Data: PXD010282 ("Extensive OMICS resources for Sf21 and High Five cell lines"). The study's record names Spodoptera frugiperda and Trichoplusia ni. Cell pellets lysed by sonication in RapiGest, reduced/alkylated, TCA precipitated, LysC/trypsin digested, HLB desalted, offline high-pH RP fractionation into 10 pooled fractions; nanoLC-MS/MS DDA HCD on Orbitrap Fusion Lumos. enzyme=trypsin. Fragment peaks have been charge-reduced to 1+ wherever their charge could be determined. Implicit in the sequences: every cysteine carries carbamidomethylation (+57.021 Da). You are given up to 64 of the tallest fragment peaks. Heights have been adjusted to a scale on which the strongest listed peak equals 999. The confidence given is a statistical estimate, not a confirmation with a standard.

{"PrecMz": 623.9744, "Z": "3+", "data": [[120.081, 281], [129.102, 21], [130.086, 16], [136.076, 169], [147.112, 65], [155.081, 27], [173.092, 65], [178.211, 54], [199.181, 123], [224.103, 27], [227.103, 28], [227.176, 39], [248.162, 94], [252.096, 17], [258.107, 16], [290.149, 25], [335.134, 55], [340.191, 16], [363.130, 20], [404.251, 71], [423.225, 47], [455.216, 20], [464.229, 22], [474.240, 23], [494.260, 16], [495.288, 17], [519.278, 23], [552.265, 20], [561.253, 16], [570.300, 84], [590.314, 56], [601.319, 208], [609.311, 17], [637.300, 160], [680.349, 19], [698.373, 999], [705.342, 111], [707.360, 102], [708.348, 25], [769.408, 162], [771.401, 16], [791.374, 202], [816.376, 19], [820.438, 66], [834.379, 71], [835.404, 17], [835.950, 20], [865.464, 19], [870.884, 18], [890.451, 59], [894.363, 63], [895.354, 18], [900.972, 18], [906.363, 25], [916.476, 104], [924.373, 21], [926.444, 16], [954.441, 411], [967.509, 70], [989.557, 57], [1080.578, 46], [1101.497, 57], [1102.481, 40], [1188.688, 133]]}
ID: KDFM[Oxidation]VPGYFAPPEVEK (very likely)
Theoretical neutral mass: 1868.9019 Da
Backbone bonds with an ion: 7 of 15
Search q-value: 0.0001
Fragment annotation:
imm F: 120.08
y1-H2O: 129.10
y1-NH3: 130.09
imm Y: 136.08
y1: 147.11
internal PG: 155.08
b2-NH3: 227.10
internal PPEV: 423.23
internal PEVE: 455.22
internal PPEVE: 552.27
y5: 601.32
b5: 637.30
y6: 698.37
y7: 769.41
b7: 791.37
y8: 916.48
a8: 926.44
b8: 954.44
b9: 1101.50